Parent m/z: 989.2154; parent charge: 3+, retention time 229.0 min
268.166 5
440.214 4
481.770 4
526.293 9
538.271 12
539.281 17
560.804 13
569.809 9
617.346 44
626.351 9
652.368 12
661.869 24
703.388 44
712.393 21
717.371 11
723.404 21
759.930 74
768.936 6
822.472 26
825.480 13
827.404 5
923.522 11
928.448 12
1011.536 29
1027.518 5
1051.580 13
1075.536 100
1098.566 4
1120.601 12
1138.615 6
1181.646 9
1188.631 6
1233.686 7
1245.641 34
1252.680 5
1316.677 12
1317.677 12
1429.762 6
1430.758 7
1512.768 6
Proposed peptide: VPAD[Carbamidomethyl]VLAVTGASIATLLAGIPFNGPM[Oxidation]AAVR [20%]; else [Carbamidomethyl]-VPADVLAVTGASIATLLAGIPFNGPM[Oxidation]AAVR [15%]
Localization is not certain.
Annotation, taking the likeliest candidate:
268.166 5 b3
440.214 4 b4
481.770 4 n/a
526.293 9 n/a
538.271 12 y10(2+)
539.281 17 b5
560.804 13 n/a
569.809 9 n/a
617.346 44 n/a
626.351 9 n/a
652.368 12 b6
661.869 24 n/a
703.388 44 n/a
712.393 21 n/a
717.371 11 y7
723.404 21 b7
759.930 74 n/a
768.936 6 n/a
822.472 26 b8
825.480 13 n/a
827.404 5 n/a
923.522 11 b9
928.448 12 n/a
1011.536 29 y10-CH4SO
1027.518 5 n/a
1051.580 13 b11
1075.536 100 y10
1098.566 4 n/a
1120.601 12 b12-H2O
1138.615 6 b12
1181.646 9 y12-CH4SO
1188.631 6 n/a
1233.686 7 b13-H2O
1245.641 34 y12
1252.680 5 y13-CH4SO
1316.677 12 y13
1317.677 12 y13 M+1
1429.762 6 y14
1430.758 7 y14 M+1
1512.768 6 n/a

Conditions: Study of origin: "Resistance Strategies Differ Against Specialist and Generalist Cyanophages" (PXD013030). Conditions of this sample: organism: Synechococcus; treatment: cyanophage infection. The peptides result from digestion with trypsin. The mass spectrometer used was Q Exactive, with HCD as the fragmentation method.